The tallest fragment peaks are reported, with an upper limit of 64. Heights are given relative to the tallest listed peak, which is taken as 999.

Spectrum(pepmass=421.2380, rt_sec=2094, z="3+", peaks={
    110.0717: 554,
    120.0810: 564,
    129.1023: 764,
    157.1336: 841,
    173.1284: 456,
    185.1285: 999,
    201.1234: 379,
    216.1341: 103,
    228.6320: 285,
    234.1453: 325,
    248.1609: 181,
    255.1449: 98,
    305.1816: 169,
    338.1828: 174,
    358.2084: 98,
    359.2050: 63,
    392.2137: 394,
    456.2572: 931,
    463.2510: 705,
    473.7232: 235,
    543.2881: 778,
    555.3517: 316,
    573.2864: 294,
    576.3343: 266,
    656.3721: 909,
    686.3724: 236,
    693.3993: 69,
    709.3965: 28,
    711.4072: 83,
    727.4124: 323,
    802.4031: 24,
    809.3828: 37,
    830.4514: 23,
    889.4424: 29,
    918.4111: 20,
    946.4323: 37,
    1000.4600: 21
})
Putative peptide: VKETDILASASK (confident, 99%)
PTMs: none
Chemical formula: C54H96N14O20
Monoisotopic mass: 1260.6925 Da
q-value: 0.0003
Protein's organism: Mus musculus
Measured neutral mass: 1260.692 Da
Residues whose order the peaks leave open: V1-D5, S11-K12
Interpreted peaks: 129.1023 (y1-H2O) | 463.2510 (y5) | 392.2137 (y4) | 234.1453 (y2) | 573.2864 (b5) | 576.3343 (y6) | 686.3724 (b6) | 305.1816 (y3) | 216.1341 (y2-H2O)
Further peaks fit a co-eluting peptide: LALSPSPR (2+, m/z 420.75): 185.1285 (b2) | 359.2050 (y3) | 456.2572 (y4) | 543.2881 (y5) | 656.3721 (y6) | 727.4124 (y7)

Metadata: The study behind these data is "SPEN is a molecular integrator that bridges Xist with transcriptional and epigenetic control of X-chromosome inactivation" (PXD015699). The biological source of the sample is Mus musculus. The sample: material: nuclear extract; extract: GFP-trap immunoprecipitate. For digestion, trypsin was used. The measurements used Q Exactive HF-X as the mass spectrometer and HCD for fragmentation.